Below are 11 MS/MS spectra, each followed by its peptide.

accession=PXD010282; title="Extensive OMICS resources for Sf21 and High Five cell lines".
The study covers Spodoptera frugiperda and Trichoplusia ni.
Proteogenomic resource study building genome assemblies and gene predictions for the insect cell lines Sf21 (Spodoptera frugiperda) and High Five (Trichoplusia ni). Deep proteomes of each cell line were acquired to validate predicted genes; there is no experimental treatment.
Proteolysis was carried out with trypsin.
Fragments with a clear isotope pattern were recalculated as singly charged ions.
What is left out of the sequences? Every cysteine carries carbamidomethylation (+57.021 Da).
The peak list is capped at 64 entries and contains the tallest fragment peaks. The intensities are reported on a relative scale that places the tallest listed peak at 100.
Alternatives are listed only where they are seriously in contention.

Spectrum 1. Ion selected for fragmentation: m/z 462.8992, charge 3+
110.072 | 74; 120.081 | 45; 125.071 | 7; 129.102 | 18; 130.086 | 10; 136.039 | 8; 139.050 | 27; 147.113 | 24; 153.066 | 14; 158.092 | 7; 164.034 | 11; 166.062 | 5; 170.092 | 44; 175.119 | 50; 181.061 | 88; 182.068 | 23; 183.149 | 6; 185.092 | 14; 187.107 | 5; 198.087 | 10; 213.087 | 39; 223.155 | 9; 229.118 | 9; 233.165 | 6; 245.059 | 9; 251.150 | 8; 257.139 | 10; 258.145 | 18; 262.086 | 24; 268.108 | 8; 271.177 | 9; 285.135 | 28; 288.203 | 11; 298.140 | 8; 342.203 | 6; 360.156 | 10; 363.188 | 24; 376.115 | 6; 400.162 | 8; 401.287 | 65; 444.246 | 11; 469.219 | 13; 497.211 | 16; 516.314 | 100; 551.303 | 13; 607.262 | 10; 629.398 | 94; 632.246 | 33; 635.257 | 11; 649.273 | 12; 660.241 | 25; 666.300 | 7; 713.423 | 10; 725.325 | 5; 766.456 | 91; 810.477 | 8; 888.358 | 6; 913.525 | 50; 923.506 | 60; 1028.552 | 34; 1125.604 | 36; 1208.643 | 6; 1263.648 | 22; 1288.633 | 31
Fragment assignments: 516.31 y4 | 629.40 y5 | 766.46 y6 | 110.07 immonium H | 401.29 y3 | 175.12 y1 | 913.53 y7 | 120.08 immonium F | 213.09 internal PD | 1125.60 y9 | 1028.55 y8 | 285.14 internal FH | 262.09 b2 | 497.21 internal PDFH | 185.09 internal PD-CO | 288.20 y2 | 257.14 internal FH-CO | 198.09 b2-CH4SO | 360.16 internal PDF | 223.16 internal HI-CO | 271.18 y2-NH3 | 229.12 internal ID | 245.06 b2-NH3 | 251.15 internal HI | 400.16 internal DFH | 158.09 y1-NH3 | 1208.64 y10-CH4SO | 342.20 internal IDL | 725.33 internal PDFHID
Sequence: NM(ox)PDFHIDLLR, firm

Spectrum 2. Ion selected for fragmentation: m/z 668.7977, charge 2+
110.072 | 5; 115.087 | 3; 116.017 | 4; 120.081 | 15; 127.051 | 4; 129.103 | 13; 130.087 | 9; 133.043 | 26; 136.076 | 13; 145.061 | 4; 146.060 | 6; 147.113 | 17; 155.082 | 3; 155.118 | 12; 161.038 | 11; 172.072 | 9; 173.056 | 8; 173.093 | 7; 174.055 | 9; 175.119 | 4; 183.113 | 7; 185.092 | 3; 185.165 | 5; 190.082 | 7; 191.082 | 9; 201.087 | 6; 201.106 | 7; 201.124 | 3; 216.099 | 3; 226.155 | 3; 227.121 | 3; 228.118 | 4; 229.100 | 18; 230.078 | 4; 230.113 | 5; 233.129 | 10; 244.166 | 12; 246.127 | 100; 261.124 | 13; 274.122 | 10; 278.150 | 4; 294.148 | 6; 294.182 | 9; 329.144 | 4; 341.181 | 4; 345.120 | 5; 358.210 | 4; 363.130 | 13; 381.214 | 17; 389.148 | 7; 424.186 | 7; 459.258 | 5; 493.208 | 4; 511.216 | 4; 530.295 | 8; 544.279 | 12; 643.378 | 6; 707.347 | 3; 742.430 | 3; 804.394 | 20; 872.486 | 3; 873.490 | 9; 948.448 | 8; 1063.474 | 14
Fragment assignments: 246.13 a2 | 133.04 a1 | 804.39 y6 | 381.21 y3 | 147.11 y1 | 120.08 immonium F | 1063.47 y9 | 129.10 y1-H2O | 261.12 internal PY | 136.08 immonium Y | 544.28 y4 | 233.13 internal PY-CO | 274.12 b2 | 130.09 y1-NH3 | 294.18 y2 | 948.45 y8 | 173.06 internal DG | 424.19 internal PYY | 389.15 b3 | 511.22 internal SPYY | 145.06 internal GS | 127.05 internal GS-H2O | 707.35 y5 | 185.09 internal SP
Sequence: CLDGSPYYSFK, firm

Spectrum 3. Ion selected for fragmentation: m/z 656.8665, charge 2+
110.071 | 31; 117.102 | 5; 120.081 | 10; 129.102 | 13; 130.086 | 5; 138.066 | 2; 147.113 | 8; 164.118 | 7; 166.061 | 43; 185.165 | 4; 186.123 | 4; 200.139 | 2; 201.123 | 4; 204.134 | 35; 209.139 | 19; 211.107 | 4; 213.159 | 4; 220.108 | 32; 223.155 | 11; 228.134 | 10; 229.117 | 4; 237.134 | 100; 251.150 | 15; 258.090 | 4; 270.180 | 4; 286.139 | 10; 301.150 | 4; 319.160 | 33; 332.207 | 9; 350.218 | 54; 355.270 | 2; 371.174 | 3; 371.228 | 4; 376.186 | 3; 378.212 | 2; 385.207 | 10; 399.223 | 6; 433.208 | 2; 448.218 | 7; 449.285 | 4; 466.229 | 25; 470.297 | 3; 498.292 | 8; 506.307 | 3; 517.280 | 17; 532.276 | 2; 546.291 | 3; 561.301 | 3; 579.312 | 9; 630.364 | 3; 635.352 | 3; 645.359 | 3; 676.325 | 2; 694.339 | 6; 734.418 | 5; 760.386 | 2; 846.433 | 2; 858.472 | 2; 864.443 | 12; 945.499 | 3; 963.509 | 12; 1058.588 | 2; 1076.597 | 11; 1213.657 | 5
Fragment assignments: 517.28 y4 | 129.10 y1-H2O | 228.13 b2 | 147.11 y1 | 130.09 y1-NH3 | 1213.66 y10 | 211.11 b2-NH3 | 630.36 y5 | 858.47 y7 | 200.14 a2
Sequence: VQNLDILPCLK, good

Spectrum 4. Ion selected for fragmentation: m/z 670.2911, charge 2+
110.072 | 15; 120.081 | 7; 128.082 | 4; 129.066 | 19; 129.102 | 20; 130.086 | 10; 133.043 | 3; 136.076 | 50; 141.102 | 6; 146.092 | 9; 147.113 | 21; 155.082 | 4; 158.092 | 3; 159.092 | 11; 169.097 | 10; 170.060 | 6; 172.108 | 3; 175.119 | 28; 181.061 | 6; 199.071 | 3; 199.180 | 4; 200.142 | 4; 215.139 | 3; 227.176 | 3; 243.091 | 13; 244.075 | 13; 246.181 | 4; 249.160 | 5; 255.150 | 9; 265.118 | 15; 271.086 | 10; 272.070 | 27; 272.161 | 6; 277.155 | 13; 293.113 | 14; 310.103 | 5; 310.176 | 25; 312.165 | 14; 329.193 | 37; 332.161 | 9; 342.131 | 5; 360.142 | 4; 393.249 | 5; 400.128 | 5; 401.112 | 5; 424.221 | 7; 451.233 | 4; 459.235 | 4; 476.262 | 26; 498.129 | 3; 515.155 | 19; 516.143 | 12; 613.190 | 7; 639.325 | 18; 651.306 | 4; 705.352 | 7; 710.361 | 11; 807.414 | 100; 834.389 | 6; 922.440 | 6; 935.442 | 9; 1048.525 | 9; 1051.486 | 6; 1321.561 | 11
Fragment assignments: 807.41 y7 | 136.08 immonium Y | 329.19 y3 | 175.12 y1 | 272.07 b2-NH3 | 476.26 y4 | 515.16 b4-H2O | 639.33 y5 | 312.17 y3-NH3 | 516.14 b4-NH3 | 710.36 y6 | 271.09 b2-H2O | 169.10 internal PA | 332.16 internal PAY | 120.08 immonium F | 613.19 b5-NH3 | 1051.49 y9 | 922.44 y8 | 141.10 internal PA-CO | 400.13 b3-H2O | 342.13 internal EDP | 401.11 b3-NH3 | 155.08 internal PG | 459.24 y4-NH3 | 158.09 y1-NH3 | 133.04 immonium C(cam)
Sequence: QCEDPAYFPGR, firm

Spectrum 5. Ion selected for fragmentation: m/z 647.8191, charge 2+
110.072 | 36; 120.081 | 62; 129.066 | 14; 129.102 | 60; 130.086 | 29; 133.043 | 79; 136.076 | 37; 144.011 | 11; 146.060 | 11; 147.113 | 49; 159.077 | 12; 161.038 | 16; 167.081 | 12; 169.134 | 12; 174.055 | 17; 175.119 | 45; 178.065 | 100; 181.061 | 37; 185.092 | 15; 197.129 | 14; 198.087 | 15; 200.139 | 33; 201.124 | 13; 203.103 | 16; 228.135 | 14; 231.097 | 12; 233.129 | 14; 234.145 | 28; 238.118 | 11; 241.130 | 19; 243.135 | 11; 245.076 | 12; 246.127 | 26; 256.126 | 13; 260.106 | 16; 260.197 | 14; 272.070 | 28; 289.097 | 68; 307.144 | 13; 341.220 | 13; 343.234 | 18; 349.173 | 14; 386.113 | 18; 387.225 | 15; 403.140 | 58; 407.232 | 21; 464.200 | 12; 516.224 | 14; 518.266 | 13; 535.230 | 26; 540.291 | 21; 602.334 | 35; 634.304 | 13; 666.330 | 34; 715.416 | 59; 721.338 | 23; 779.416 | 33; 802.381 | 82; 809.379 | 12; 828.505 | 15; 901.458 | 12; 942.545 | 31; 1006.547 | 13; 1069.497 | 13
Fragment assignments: 133.04 a1 | 289.10 b2 | 129.10 y1-H2O | 715.42 y6-CH4SO | 403.14 b3 | 147.11 y1 | 602.33 y5-CH4SO | 666.33 y5 | 779.42 y6 | 942.55 y8-CH4SO | 130.09 y1-NH3 | 272.07 b2-NH3 | 407.23 y3 | 386.11 b3-NH3 | 343.23 y3-CH4SO | 828.51 y7-CH4SO | 516.22 b4 | 260.20 y2 | 341.22 internal NIL | 518.27 y4-NH3 | 1006.55 y8
Sequence: CQNILMQM(ox)LK, good

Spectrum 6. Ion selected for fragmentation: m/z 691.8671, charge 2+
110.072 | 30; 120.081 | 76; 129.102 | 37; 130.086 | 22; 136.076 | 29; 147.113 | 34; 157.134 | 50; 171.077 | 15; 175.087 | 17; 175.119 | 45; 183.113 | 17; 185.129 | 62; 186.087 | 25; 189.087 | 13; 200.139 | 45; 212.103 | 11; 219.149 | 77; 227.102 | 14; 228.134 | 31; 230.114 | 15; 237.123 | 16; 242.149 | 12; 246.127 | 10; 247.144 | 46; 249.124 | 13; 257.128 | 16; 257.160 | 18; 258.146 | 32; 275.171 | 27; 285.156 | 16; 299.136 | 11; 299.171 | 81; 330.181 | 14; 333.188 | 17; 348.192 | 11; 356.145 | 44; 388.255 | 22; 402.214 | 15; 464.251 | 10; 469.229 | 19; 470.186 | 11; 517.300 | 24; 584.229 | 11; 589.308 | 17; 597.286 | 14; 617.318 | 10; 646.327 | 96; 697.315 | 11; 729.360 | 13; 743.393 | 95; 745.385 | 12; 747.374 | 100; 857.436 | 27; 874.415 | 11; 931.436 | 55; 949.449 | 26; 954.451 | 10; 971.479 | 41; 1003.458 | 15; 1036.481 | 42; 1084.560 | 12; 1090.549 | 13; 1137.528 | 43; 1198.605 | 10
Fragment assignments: 743.39 y6 | 299.17 b3 | 185.13 b2 | 157.13 a2 | 356.15 internal PEE | 971.48 y8 | 129.10 y1-H2O | 147.11 y1 | 258.15 y2-NH3 | 275.17 y2 | 857.44 y7 | 517.30 y4 | 388.26 y3 | 130.09 y1-NH3 | 469.23 internal PEEI | 257.16 y2-H2O | 597.29 internal PEEIQ | 1090.55 b10-H2O | 1084.56 y9 | 470.19 internal NPEE | 1198.61 y10 | 954.45 y8-NH3
Sequence: IANLNNPEEIQK, firm

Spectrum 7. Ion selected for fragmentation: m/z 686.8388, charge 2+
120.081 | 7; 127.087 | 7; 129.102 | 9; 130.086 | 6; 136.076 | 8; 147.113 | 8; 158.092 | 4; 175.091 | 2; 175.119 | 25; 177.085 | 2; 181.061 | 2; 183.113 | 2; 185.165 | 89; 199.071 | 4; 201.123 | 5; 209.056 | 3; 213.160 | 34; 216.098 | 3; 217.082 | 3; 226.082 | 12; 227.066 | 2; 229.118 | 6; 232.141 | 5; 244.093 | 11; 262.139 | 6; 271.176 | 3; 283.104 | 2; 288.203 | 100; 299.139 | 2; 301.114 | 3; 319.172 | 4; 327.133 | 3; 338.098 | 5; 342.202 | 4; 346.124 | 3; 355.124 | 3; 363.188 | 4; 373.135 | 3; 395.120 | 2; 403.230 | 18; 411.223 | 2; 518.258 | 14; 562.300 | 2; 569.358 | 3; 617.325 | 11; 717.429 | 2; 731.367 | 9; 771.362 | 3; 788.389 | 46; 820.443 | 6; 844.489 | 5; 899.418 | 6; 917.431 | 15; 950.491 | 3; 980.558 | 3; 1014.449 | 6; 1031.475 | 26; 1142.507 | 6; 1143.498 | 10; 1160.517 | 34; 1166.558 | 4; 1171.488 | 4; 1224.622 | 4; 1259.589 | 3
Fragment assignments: 288.20 y2 | 185.17 a2 | 788.39 y7 | 1160.52 y10 | 213.16 b2 | 1031.48 y9 | 175.12 y1 | 403.23 y3 | 917.43 y8 | 518.26 y4 | 226.08 internal EN-H2O | 244.09 internal EN | 617.33 y5 | 1143.50 y10-NH3 | 731.37 y6 | 229.12 internal VE | 899.42 y8-H2O | 1014.45 y9-NH3 | 1142.51 y10-H2O | 201.12 internal VE-CO | 342.20 b3 | 158.09 y1-NH3 | 355.12 internal ENE-H2O | 373.14 internal ENE | 216.10 internal EN-CO | 271.18 y2-NH3 | 771.36 y7-NH3 | 1259.59 y11 | 301.11 internal NEG | 283.10 internal NEG-H2O
Sequence: LVENEGNVDDIR, firm

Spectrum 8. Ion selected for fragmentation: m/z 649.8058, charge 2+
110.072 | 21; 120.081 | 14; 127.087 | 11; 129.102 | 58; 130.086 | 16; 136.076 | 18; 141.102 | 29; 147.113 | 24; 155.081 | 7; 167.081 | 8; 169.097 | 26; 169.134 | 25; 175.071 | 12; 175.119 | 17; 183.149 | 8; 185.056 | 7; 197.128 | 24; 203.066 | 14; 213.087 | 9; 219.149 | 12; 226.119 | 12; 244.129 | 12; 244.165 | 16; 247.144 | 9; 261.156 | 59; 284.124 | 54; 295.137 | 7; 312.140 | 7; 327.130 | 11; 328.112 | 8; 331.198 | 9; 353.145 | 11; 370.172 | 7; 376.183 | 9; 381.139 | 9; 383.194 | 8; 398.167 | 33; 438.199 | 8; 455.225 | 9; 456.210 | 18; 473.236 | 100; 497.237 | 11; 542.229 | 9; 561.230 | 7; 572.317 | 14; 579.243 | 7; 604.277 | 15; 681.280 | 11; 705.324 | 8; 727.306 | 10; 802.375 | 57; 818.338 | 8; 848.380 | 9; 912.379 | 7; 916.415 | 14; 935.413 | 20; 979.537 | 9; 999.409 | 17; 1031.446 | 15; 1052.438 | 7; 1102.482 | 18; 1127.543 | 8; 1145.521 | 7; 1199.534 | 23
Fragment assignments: 473.24 y4 | 261.16 y2 | 129.10 y1-H2O | 802.38 y7 | 284.12 internal PAD | 398.17 internal PADN | 141.10 internal PA-CO | 169.10 internal PA | 169.13 a2 | 147.11 y1 | 197.13 b2 | 1199.53 y11 | 456.21 y4-NH3 | 1102.48 y10 | 130.09 y1-NH3 | 604.28 y5 | 1031.45 y9 | 916.42 y8 | 244.13 y2-NH3 | 497.24 b5 | 327.13 internal DNP | 213.09 internal PD | 542.23 internal PTMPD | 455.23 y4-H2O | 376.18 y3 | 383.19 b4 | 705.32 y6
Sequence: VPADNPTMPDNK, firm

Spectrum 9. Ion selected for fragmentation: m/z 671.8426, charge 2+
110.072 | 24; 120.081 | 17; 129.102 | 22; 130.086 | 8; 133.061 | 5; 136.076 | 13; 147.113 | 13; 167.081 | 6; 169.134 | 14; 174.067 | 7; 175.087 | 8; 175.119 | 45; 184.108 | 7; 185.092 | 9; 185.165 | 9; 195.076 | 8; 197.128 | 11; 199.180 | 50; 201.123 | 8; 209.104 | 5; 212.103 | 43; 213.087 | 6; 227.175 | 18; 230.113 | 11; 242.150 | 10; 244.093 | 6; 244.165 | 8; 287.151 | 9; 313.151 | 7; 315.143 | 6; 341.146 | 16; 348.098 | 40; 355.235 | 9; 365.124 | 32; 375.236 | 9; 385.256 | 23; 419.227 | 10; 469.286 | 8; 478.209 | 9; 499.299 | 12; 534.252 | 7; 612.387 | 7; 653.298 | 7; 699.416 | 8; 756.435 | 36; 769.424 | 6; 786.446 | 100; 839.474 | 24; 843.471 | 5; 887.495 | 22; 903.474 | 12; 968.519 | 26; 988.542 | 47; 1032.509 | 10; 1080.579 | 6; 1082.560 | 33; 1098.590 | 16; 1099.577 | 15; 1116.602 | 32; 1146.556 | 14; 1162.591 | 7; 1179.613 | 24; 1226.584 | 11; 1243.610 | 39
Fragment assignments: 175.12 y1 | 1243.61 y11 | 756.44 y7 | 1082.56 y10-CH4SO | 968.52 y9-CH4SO | 1179.61 y11-CH4SO | 839.47 y8-CH4SO | 385.26 y3 | 341.15 internal PNE | 169.13 a2 | 1146.56 y10 | 499.30 y4 | 903.47 y8 | 197.13 b2 | 1226.58 y11-NH3 | 1032.51 y9 | 699.42 y6 | 612.39 y5
Sequence: VPNEM(ox)GSLNPLR, firm

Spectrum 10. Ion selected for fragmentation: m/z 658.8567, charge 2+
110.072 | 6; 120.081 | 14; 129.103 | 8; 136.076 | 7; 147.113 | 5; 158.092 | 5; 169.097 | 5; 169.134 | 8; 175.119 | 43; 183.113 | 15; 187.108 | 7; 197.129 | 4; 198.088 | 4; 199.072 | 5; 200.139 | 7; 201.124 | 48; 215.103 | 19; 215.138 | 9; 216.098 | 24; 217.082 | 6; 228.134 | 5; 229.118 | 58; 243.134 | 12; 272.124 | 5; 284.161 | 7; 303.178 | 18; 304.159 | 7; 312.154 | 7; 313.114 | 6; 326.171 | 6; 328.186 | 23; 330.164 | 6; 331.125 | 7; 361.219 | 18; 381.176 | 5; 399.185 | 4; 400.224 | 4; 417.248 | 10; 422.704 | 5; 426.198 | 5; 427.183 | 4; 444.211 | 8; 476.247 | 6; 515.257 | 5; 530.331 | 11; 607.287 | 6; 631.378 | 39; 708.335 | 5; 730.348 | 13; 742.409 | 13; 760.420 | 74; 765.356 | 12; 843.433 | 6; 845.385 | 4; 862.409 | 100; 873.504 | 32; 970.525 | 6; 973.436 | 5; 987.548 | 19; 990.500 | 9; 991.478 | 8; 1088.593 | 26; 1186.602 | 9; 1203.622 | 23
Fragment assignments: 760.42 y6 | 229.12 b2 | 201.12 a2 | 175.12 y1 | 631.38 y5 | 873.50 y7 | 1088.59 y9 | 216.10 internal TN | 1203.62 y10 | 987.55 y8 | 742.41 y6-H2O | 243.13 internal IE | 530.33 y4 | 417.25 y3 | 1186.60 y10-NH3 | 215.14 internal TL | 444.21 b4 | 312.15 b3-H2O | 200.14 internal NI-CO | 331.13 internal DTN | 304.16 y2 | 330.16 b3 | 217.08 internal DT | 970.53 y8-NH3 | 313.11 internal DTN-H2O | 426.20 b4-H2O | 158.09 y1-NH3 | 199.07 internal DT-H2O | 228.13 internal NI | 400.22 y3-NH3 | 427.18 b4-NH3 | 198.09 internal TN-H2O | 197.13 internal TL-H2O
Sequence: IDTNIETLLER, firm

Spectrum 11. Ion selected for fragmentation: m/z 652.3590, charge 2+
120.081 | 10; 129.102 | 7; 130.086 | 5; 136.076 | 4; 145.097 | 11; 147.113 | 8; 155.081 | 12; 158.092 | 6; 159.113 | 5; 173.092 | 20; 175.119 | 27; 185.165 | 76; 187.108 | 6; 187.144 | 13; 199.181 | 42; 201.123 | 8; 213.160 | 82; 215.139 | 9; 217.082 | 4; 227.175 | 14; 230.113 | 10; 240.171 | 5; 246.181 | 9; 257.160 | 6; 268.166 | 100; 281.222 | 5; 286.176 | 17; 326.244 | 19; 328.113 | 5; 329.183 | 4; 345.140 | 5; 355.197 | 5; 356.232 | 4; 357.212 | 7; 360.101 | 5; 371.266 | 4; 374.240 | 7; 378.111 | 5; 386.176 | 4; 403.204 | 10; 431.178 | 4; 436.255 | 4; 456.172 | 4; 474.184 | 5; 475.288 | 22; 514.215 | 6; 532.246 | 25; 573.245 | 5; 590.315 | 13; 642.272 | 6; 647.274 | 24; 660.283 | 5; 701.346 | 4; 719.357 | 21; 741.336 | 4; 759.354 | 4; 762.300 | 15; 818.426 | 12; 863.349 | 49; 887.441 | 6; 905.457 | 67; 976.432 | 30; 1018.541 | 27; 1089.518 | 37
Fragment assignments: 268.17 b3-H2O | 905.46 y8 | 1018.54 y9 | 475.29 y4 | 719.36 y6 | 173.09 b2 | 286.18 b3 | 590.32 y5 | 155.08 b2-H2O | 818.43 y7 | 145.10 a2 | 246.18 y2 | 147.11 y1 | 374.24 y3 | 129.10 y1-H2O | 357.21 y3-NH3 | 887.44 y8-H2O | 345.14 internal DTQ | 130.09 y1-NH3 | 474.18 internal EDTQ | 356.23 y3-H2O | 701.35 y6-H2O | 431.18 internal SVED | 329.18 internal TQV
Sequence: ATIISVEDTQVK, firm